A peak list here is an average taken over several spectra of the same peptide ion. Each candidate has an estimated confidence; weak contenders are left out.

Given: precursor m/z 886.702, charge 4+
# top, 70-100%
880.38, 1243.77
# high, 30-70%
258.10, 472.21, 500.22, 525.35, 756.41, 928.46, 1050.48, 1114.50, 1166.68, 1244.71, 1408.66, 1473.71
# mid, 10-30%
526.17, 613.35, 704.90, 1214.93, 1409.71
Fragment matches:
258.10 → b2-H2O
472.21 → y4-H2O
500.22 → b4-H2O
613.35 → b5-H2O
756.41 → y6
928.46 → b8-NH3 or y25-H2O 3+
1214.93 → y21 2+ or b11
1243.77 → y22 2+
ID: QFIEILNSLGVEDVETVGKPFDPM(+15.99)LHEAIMR
ID confidence: 0.45
Other possibilities: QFIEILNSLGVEDVETVGKPFDPMLHEAIM(+15.99)R (0.15)
The fragments leave the site open.

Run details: This sample is of Zea mays origin. Fragmentation mode: HCD. Low-resolution MS/MS; allow 0.5 m/z on fragment masses.